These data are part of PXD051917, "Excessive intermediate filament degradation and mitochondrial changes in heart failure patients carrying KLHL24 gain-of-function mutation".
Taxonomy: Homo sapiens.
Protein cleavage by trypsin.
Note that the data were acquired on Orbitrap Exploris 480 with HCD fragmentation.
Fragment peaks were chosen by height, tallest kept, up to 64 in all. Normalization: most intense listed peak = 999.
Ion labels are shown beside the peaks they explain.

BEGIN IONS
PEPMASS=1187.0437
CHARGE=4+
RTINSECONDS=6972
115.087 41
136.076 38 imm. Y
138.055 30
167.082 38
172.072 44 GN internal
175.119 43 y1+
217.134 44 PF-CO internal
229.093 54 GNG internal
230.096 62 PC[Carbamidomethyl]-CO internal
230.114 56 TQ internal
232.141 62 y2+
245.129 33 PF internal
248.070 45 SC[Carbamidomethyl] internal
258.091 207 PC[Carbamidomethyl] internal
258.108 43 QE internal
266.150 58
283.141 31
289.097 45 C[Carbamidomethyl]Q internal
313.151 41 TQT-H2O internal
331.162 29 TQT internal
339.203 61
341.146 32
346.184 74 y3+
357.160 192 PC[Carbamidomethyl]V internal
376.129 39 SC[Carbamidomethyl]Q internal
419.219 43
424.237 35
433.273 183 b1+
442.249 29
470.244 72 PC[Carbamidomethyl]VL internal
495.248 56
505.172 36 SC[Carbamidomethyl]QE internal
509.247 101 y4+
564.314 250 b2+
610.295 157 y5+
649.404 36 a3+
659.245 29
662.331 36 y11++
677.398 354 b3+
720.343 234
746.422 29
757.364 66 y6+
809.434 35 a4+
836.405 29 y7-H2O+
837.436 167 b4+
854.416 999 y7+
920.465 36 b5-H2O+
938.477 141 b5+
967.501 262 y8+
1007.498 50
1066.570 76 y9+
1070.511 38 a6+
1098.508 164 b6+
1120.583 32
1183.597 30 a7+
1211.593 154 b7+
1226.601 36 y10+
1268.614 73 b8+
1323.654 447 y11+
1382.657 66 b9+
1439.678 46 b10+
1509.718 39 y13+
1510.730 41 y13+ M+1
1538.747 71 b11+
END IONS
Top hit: [TMTpro]-QMLC[Carbamidomethyl]TC[Carbamidomethyl]LGNGVSC[Carbamidomethyl]QETAVTQTYGGNSNGEPC[Carbamidomethyl]VLPFTYNGR - almost certain
Modified residues: a TMTpro tag on the N-terminus, carbamidomethylation on C4, carbamidomethylation on C6, carbamidomethylation on C13 and carbamidomethylation on C31
Bond coverage: 23 of 39
Taxon: Homo sapiens
Observed mass: 4744.146 Da
Stretches of unproven order: S12-N27, G28-E29